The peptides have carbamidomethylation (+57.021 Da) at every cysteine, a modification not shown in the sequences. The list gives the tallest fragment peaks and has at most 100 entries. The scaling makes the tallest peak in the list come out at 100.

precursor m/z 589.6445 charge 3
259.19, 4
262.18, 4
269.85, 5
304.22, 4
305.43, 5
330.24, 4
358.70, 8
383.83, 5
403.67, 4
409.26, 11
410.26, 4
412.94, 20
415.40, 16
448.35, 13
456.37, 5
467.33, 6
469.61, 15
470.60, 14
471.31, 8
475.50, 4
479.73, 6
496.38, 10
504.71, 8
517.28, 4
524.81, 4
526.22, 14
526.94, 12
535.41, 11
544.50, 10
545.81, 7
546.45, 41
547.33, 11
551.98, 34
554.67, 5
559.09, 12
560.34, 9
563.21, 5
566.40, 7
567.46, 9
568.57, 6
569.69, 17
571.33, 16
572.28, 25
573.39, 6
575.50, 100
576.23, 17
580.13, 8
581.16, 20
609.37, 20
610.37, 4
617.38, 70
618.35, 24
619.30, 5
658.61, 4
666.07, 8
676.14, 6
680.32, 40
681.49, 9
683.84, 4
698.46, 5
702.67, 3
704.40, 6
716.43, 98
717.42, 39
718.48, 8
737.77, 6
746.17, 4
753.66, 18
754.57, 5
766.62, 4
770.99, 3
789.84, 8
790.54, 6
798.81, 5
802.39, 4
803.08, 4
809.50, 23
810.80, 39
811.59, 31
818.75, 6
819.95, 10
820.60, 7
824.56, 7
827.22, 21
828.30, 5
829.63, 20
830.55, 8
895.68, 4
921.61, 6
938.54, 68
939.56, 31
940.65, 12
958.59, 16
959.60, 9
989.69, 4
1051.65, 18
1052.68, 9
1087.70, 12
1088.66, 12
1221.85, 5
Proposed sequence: (+43.01)-APRQIAEEIVAHFDK
Probability: 0.80
Neutral mass: 1765.912 Da
Peaks accounted for:
  262.18 y2
  409.26 y3
  546.45 y4
  617.38 y5
  716.43 y6
  829.63 y7
  415.40 y7(2+)
  958.59 y8
  479.73 y8(2+)
  1087.70 y9
  544.50 y9(2+)
  580.13 y10(2+)
  827.22 y14(2+)
  551.98 y14(3+)
  496.38 b4
  609.37 b5
  809.50 b7
  938.54 b8
  1051.65 b9
  526.22 b9(2+)
  576.23 b10(2+)
  1221.85 b11
  753.66 b13(2+)
  810.80 b14(2+)
  698.46 y6-H2O
  680.32 b12(2+) or b6
  410.26 y3 isotope
  547.33 y4 isotope
  610.37 b5 isotope
  618.35 y5 isotope
  717.42 y6 isotope
  830.55 y7 isotope
  939.56 b8 isotope
  959.60 y8 isotope
  1052.68 b9 isotope

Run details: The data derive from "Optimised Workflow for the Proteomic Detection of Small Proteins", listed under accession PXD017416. Sample from Bacillus subtilis subsp. subtilis str. 168. Sample conditions: strain: 168 trp+; material: cells; extract: Lys-C digest; method: LTQ Orbitrap Elite, CID. Acquired with CID fragmentation. Fragment m/z values are accurate only to about 0.5.